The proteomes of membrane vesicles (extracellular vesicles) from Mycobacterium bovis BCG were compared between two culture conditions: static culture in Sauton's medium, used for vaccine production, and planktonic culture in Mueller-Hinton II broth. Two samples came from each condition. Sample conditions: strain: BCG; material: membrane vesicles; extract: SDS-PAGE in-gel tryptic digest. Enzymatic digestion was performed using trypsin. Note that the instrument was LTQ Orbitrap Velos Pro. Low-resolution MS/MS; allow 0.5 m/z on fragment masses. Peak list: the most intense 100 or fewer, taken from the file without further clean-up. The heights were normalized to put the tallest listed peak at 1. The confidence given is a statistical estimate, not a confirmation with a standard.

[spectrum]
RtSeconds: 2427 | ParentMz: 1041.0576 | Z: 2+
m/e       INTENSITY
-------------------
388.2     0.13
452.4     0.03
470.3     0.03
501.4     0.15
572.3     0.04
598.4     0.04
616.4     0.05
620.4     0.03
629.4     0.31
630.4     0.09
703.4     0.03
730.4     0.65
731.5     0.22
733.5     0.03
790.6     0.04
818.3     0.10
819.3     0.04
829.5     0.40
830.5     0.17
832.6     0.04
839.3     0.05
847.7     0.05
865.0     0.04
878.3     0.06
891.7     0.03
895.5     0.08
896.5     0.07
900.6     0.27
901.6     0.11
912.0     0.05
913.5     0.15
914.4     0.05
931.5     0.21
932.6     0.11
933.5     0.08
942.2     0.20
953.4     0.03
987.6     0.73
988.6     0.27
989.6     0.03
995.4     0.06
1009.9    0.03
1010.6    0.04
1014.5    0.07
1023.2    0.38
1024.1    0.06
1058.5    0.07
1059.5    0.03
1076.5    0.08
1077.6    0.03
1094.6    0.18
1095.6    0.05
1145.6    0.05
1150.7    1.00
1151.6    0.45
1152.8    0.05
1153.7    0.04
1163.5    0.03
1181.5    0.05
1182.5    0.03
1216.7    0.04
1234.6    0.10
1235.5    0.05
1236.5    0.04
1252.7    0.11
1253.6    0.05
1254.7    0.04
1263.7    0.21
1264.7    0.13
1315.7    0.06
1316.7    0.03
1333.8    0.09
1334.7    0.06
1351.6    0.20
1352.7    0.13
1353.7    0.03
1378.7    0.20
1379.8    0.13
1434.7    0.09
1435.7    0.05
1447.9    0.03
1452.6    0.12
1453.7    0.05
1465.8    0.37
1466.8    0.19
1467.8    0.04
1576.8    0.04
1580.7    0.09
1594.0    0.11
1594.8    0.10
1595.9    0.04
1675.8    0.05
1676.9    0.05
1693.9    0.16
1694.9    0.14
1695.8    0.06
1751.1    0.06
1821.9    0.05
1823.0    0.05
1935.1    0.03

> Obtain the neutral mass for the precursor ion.
By the relation M = (m/z − 1.00728) × 2, M is 2080.101 Da.

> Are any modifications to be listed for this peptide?
Negative.

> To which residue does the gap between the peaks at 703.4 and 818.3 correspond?
Peak-to-peak difference 114.9; matches aspartate (D), residue mass 115.0.

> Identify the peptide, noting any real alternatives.
VVTSTQSDIYSAVTGAIGALK
Confidence: 99%

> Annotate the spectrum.
* 388.2 = y4
* 501.4 = y5
* 572.3 = y6
* 629.4 = y7
* 730.4 = y8
* 829.5 = y9
* 900.6 = y10
* 987.6 = y11
* 1150.7 = y12
* 1263.7 = y13
* 1378.7 = y14
* 1465.8 = y15
* 733.5 = y15++
* 1594.0 = y16
* 1694.9 = y17
* 891.7 = y18++
* 942.2 = y19++
* 616.4 = b6
* 703.4 = b7
* 818.3 = b8
* 931.5 = b9
* 1094.6 = b10
* 1181.5 = b11
* 1252.7 = b12
* 1351.6 = b13
* 1452.6 = b14
* 1580.7 = b16
* 1693.9 = b17
* 1821.9 = b19
* 1935.1 = b20
* 1447.9 = y15-H2O
* 1576.8 = y16-NH3
* 470.3 = b5-H2O
* 598.4 = b6-H2O
* 913.5 = b9-H2O
* 1076.5 = b10-H2O
* 1163.5 = b11-H2O
* 1234.6 = b12-H2O
* 1333.8 = b13-H2O
* 1434.7 = b14-H2O
* 1675.8 = b17-H2O
* 630.4 = y7 isotope
* 731.5 = y8 isotope
* 819.3 = b8 isotope
* 830.5 = y9 isotope
* 901.6 = y10 isotope
* 932.6 = b9 isotope
* 988.6 = y11 isotope
* 1095.6 = b10 isotope
* 1151.6 = y12 isotope
* 1182.5 = b11 isotope
* 1235.5 = b12-H2O isotope
* 1253.6 = b12 isotope
* 1264.7 = y13 isotope
* 1352.7 = b13 isotope
* 1379.8 = y14 isotope
* 1453.7 = b14 isotope
* 1466.8 = y15 isotope
* 1594.8 = y16 isotope
* 1695.8 = y17 isotope
* 1823.0 = b19 isotope

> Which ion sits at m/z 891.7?
m/z 891.7 is y18++: the last 18 residues (STQSDIYSAVTGAIGALK), charge 2+.

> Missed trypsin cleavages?
Zero.

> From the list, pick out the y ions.
y4, y5, y6, y7, y8, y9, y10, y11, y12, y13, y14, y15, y16, y17, y18 and y19.

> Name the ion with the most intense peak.
The peak at m/z 1150.7 belongs to y12, i.e. the last 12 residues (YSAVTGAIGALK), charge 1+.